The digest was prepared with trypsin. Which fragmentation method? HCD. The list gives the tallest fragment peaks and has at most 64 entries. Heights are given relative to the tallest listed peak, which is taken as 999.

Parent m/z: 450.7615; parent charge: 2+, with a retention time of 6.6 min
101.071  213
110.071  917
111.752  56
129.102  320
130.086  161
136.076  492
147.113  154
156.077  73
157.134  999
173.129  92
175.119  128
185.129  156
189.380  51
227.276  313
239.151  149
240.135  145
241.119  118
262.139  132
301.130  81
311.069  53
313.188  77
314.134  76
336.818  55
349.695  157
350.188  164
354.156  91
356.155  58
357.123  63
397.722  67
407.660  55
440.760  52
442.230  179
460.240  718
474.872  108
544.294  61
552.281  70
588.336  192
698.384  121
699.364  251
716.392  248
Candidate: AIQKPTDK
Confidence: 99%
Mods: none
Elemental formula: C39H69N11O13
Calculated monoisotopic mass: 899.5076 Da
Mass error: +0.9 ppm
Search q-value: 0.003
Precursor neutral mass: 899.508 Da
Cleavage: one end was not made by the enzyme
Stretches of unproven order: A1-I2, P5-T6
Annotation:
101.071 → imm Q
129.102 → y1-18
130.086 → y1-17
147.113 → y1
157.134 → a2
185.129 → b2
262.139 → y2
313.188 → b3
314.134 → PTD internal
349.695 → y6-18^2
350.188 → y6-17^2
442.230 → y4-18
460.240 → y4
588.336 → y5
698.384 → y6-18
699.364 → y6-17
716.392 → y6